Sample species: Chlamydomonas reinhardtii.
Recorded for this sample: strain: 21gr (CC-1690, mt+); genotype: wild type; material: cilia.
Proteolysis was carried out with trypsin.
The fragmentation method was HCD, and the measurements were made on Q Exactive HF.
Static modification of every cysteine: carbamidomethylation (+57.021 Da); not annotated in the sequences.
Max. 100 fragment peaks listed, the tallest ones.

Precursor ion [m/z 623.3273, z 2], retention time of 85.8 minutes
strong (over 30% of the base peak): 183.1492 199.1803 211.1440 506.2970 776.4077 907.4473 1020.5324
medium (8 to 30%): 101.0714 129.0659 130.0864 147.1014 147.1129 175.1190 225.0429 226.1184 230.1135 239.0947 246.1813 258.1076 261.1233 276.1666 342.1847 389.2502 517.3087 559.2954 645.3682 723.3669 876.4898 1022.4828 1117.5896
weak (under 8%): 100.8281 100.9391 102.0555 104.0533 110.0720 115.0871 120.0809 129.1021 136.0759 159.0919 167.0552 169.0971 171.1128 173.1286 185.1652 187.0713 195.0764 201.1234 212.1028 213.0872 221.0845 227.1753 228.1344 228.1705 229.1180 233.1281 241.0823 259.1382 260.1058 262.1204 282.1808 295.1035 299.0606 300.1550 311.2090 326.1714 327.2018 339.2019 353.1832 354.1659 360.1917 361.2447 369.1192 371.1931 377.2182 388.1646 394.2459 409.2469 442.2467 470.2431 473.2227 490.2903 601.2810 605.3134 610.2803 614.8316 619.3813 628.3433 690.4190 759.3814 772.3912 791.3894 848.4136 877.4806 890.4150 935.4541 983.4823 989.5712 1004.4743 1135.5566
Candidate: GAPLMMQQLTR
How sure: 0.99
Chemical formula: C52H92N16O15S2
Calculated mass: 1244.6369 Da
Precursor mass error: +2.5 ppm
Matched intensity: 40%
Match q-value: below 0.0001
Source protein: Uncharacterized protein (CHLRE_02g091900v5, A0A2K3E1D8)
Marked peaks:
| m/z | ion |
|---|---|
| 101.07 | a2+ |
| 104.05 | imm M |
| 129.07 | b2+ |
| 175.12 | y1+ |
| 226.12 | b3+ |
| 259.14 | y2-NH3+ |
| 276.17 | y2+ |
| 282.18 | int APL |
| 311.21 | a4+ |
| 339.20 | b4+ |
| 342.18 | int PLM |
| 388.16 | int MQQ |
| 389.25 | y3+ |
| 442.25 | a5+ |
| 470.24 | b5+ |
| 473.22 | int PLMM |
| 517.31 | y4+ |
| 559.30 | y9++ |
| 601.28 | b6+ |
| 628.34 | y5-NH3+ |
| 645.37 | y5+ |
| 759.38 | y6-NH3+ |
| 776.41 | y6+ |
| 890.42 | y7-NH3+ |
| 907.45 | y7+ |
| 1020.53 | y8+ |
| 1117.59 | y9+ |
Likely also present: QELGEALPYVK/2 at m/z 623.84, with y1+ 147.11, y2+ 246.18, b2+ 258.11, b3+ 371.19, y3+ 409.25, y4+ 506.30, y5+ 619.38, y6+ 690.42, y9+ 989.57